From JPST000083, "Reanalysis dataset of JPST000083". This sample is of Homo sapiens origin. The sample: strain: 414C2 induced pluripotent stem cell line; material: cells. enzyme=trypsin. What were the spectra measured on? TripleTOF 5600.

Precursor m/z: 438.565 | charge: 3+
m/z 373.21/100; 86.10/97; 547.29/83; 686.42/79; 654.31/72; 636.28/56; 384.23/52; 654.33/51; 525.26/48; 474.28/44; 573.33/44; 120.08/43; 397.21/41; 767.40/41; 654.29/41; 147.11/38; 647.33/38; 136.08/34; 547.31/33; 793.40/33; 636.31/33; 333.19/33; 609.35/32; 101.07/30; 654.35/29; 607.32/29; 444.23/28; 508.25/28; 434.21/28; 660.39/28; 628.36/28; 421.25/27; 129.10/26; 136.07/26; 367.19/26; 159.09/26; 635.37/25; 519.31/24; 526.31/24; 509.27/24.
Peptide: QALAYLEQSYK
How sure: firm, 99%
Alternative assignments: none found
Calculated mass: 1312.6663 Da | Explained intensity: 33% | Bond coverage: 5 of 10 | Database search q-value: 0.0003 | From protein: Nuclear pore complex protein Nup93 (NUP93, Q8N1F7) | Order taken from the database: Q1-A4, S9-K11
Identified fragments:
86.10	imm(L/I)
136.08	imm(Y)
384.23	b4+
397.21	y3+
508.25	y4-NH3+
525.26	y4+
547.29	b5+
636.31	y5-H2O+
654.31	y5+
767.40	y6+